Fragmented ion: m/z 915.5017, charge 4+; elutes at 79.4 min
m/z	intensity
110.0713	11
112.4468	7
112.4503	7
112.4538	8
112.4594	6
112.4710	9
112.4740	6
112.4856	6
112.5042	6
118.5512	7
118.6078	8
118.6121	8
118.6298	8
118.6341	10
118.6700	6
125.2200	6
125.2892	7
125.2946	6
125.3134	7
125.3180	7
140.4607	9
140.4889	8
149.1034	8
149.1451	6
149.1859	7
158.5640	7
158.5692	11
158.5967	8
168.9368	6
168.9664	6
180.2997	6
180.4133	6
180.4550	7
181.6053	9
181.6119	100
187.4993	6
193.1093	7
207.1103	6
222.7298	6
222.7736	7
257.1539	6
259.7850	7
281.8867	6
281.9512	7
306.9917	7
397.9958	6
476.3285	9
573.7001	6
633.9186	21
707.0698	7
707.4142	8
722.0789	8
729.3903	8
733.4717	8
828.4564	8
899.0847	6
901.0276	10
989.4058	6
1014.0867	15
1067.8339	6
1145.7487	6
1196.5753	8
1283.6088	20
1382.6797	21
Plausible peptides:
1. [+304.2071]-TLK[+304.2071]LTTPTYGDLNHLVSATMSGVTTC[+57.0215]LR (confidence 90%)
Modified residues: a TMTpro tag on the N-terminus, a TMTpro tag on K3 and carbamidomethylation on C26; Theoretical neutral mass: 3657.9719 Da; Matched intensity: 18%; Neutral mass: 3657.978 Da
Ions assigned: y11 = 1196.5753; y12 +S = 1283.6088; y13 +V = 1382.6797; b3^2 +[+304.2071]-TLK[+304.2071] = 476.3285; b6^2 +LTT = 633.9186; b13^2 = 1014.0867; b14^3 +H = 722.0789; immonium H = 110.0713

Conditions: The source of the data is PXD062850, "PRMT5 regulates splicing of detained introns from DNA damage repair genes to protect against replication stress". Organism: Homo sapiens. Digestion of the proteins employed trypsin. The spectra come from Orbitrap Eclipse, and fragmentation was by HCD.